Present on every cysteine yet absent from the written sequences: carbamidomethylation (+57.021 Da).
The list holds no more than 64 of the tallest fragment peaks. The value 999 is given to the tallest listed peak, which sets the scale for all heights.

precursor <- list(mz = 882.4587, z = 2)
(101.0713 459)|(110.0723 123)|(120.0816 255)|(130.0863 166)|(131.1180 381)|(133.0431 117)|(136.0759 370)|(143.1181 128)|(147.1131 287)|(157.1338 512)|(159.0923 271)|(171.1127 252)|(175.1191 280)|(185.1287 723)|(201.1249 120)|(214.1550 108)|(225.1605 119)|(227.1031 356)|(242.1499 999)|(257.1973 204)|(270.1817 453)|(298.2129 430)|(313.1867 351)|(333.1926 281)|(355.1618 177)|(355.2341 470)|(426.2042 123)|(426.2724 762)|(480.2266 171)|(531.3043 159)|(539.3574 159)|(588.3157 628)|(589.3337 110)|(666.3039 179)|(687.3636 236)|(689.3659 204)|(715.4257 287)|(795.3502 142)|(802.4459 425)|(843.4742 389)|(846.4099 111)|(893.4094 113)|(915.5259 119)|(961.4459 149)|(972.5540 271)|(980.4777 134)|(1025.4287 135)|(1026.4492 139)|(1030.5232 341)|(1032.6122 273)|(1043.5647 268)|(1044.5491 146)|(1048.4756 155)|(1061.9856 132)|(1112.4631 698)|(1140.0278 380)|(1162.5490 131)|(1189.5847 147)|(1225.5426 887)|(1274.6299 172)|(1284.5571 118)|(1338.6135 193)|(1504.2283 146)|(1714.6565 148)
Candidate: AILQLISETEWM(+15.99)WK
Chance of being right: 99%
Modifications: oxidation on M12
Theoretical neutral mass: 1762.8964 Da
Error: +3.7 ppm
Matched intensity: 39%
Bond coverage: 11 of 13
Protein match: Male fertility factor kl3 (kl-3, A8Y5B7)
Protein's organism: Drosophila melanogaster
Fragment ions:
101.0713,immonium Q
130.0863,y1-NH3+
147.1131,y1+
157.1338,a2+
159.0923,immonium W
185.1287,b2+
298.2129,b3+
333.1926,y2+
355.2341,internal ILQ
426.2724,b4+
480.2266,y3+
539.3574,b5+
666.3039,y4+
795.3502,y5+
961.4459,y7-CH4SO+
1025.4287,y7+
1048.4756,y8-CH4SO+
1112.4631,y8+
1225.5426,y9+
Probable second peptide in the scan: GLVVGVYADEEDKNDAGILTPTGWK, charge 3, m/z 883.11; its peaks: b2+ 171.1127, b3+ 270.1817, y5+ 588.3157, y6+ 689.3659, y7+ 802.4459, y8+ 915.5259, y9+ 972.5540

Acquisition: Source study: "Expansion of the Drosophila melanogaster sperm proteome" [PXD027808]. The sample originates from Drosophila melanogaster. Experimental condition: strain: w1118; material: sperm from seminal vesicles; time: 7 days old; medium: cornmeal medium. Protease used: trypsin. The instrument was Q Exactive.